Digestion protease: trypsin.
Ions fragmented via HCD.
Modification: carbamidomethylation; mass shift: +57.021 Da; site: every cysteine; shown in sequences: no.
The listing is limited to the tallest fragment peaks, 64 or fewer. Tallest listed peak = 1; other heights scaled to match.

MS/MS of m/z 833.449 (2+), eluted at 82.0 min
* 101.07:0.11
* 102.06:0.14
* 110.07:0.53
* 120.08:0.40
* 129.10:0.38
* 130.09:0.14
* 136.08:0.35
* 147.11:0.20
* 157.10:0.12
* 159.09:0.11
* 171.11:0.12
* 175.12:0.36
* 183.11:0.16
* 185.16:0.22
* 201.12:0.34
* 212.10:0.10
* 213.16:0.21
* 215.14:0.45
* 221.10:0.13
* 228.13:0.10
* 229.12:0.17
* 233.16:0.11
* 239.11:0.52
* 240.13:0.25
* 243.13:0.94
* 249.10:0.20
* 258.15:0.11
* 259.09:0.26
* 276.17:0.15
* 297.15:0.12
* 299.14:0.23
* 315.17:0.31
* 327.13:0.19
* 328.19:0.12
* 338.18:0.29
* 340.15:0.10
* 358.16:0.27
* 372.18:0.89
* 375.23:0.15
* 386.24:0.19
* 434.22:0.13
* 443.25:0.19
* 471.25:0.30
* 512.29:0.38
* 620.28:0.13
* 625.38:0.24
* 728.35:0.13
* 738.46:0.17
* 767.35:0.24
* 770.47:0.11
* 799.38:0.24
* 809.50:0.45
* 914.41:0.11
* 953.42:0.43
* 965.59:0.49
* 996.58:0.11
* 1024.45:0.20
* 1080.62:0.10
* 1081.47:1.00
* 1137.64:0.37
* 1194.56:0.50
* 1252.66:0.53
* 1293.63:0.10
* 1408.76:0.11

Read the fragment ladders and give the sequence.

Neutral mass 1664.883 Da (precursor m/z 833.449, 2+).

The y ions, taken from the C-terminus, build up from water plus a proton (19.018):
y1 175.12: +156.10 = R
y2 276.17: +101.05 = T
y3 375.23: +99.06 = V
y4 512.29: +137.06 = H
y5 625.38: +113.09 = L/I
y6 738.46: +113.08 = L/I
y7 809.50: +71.04 = A
y(n) 965.59: +156.09 = a gap (could be R, or G + V, in either order)
y(n) 1080.62: +115.03 = D
y(n) 1137.64: +57.02 = G
y(n) 1252.66: +115.02 = D
y(n) 1408.76: +156.10 = a gap (could be R, or G + V, in either order)
The gap from the last y ion to the whole peptide (MH+) is 257.13, which corresponds to a gap (could be A + W, or E + K, or R + T, in either order)

b-ion series, N-terminus onward, starting at 1.007 (a proton):
b(n) 258.15: +257.14 = a gap (could be E + K, or R + T, in either order)
b(n) 315.17: +57.02 = G

Joining the ladders at b 315.17 and y 1252.66: 99.07 = V

That gives [257.14]GVDGD[156.09]ALLHVTR; these steps do not settle the rest. L is written for L/I.

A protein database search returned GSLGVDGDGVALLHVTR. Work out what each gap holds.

GSL accounts for the 257.14 gap (calc. 257.138).
GV accounts for the 156.09 gap (calc. 156.090).
The whole peptide comes to 1664.885 Da, against 1664.883 measured.

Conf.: 99%
Peak identities: 110.07 is imm. H; 175.12 is y1; 228.13 is int GVA; 240.13 is b3-H2O; 258.15 is b3; 276.17 is y2; 297.15 is b4-H2O; 315.17 is b4; 338.18 is int HVT; 375.23 is y3; 512.29 is y4; 625.38 is y5; 738.46 is y6; 809.50 is y7; 965.59 is y9; 1080.62 is y10; 1137.64 is y11; 1252.66 is y12; 1408.76 is y14
Likely also present: IEEVIGAGEFGEVCR, 2+, precursor 832.90. Ions: 243.13 is b2; 372.18 is b3; 434.22 is y3; 471.25 is b4; 620.28 is y5; 767.35 is y6; 953.42 is y8; 1024.45 is y9; 1194.56 is y11; 1293.63 is y12